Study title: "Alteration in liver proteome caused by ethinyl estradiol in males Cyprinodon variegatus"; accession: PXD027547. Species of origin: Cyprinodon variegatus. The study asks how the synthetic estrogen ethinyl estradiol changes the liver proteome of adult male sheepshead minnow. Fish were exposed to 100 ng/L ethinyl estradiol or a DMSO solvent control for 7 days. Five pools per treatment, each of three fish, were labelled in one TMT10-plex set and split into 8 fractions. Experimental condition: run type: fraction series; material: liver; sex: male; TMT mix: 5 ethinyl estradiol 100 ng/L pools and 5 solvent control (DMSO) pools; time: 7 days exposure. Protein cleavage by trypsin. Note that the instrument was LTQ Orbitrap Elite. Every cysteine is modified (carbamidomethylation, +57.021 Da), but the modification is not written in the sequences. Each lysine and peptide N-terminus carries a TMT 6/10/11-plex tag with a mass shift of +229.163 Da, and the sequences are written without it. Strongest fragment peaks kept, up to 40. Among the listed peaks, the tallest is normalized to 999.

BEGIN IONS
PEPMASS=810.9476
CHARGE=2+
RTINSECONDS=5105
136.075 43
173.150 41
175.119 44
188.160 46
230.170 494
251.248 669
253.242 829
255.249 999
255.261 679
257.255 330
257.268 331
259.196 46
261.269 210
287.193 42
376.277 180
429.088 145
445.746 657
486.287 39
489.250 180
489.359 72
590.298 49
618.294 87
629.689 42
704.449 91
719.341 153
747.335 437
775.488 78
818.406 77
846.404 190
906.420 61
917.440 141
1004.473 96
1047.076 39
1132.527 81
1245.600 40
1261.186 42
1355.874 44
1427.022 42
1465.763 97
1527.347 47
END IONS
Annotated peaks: 230.170 -> intact tag, 259.196 -> a1, 287.193 -> b1, 376.277 -> y1, 489.250 -> b3, 489.359 -> y2, 590.298 -> a4, 618.294 -> b4, 704.449 -> y4, 719.341 -> a5, 747.335 -> b5, 775.488 -> y5, 818.406 -> a6, 846.404 -> b6, 917.440 -> b7, 1004.473 -> b8, 1132.527 -> b9
Peptide call: GSDEEVASQLK (confidence 0.99)
Molecular formula: C63[13C]8H119N15[15N]2O25; Calculated mass: 1619.8772 Da; Explained intensity: 31%; Cleavages seen: 9 of 10; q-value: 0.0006; Protein: Na(+)/H(+) exchange regulatory cofactor NHE-RF (A0A3Q2GJW4); Protein positions: 269-279; Species: Cyprinodon variegatus